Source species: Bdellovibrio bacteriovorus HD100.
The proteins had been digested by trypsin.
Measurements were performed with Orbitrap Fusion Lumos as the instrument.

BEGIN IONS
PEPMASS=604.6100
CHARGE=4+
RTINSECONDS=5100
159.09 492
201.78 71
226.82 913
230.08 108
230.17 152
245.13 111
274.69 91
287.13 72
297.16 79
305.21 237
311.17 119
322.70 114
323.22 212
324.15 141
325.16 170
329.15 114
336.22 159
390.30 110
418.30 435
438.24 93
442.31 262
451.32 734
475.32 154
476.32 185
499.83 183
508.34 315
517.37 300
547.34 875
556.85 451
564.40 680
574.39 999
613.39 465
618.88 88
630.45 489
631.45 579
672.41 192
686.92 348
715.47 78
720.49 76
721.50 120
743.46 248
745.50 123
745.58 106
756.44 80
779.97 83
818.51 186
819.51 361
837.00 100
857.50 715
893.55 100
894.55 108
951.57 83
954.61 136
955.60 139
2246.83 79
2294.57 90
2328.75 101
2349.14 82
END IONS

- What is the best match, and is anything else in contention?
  {"(tmtpro)-IEPVNWFLNDK(tmtpro)K(tmtpro)": "99%"}

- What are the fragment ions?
    451.32 y1 +K(tmtpro)
  442.31 y2(2+) +K(tmtpro)
  499.83 y3(2+) +D
  556.85 y4(2+) +N
  613.39 y5(2+) +L
  686.92 y6(2+) +F
  779.97 y7(2+) +W
  418.30 b1 +(tmtpro)-I
  547.34 b2 +E
  743.46 b4 +PV
  857.50 b5 +N
  390.30 a1
  311.17 int. PVN
  159.09 Imm-W
  305.21 tag ion

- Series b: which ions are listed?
  b1, b2, b4 and b5.